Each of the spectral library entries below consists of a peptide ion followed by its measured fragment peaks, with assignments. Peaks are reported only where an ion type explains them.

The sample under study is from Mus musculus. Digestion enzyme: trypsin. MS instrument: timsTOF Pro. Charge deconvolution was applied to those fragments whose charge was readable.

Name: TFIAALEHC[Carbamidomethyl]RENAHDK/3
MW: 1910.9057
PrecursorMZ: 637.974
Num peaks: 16
249.121 9 b2
403.233 3 int. FIAA
470.230 2 y4
517.573 4 y13+++
648.280 3 y10++
656.303 3 b11-NH3++
704.832 3 y11++
740.336 18 y12++
767.355 6 y13-NH3++
823.899 3 y14-NH3++
883.411 7 b15++
1166.520 10 y9
1408.614 18 y11
1550.711 77 y13
1663.795 100 y14
1911.913 21 parent
Probability: 0.99

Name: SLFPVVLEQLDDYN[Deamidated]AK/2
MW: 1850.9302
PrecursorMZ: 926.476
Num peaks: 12
333.176 22 y3
344.199 14 int. FPV
496.238 15 y4
538.326 29 int. PVVLE
611.267 25 y5
666.387 17 int. PVVLEQ
726.302 38 y6
1096.486 37 y9
1126.656 14 b10
1209.562 54 y10
1504.759 100 y13
1651.832 57 y14
Probability: 0.85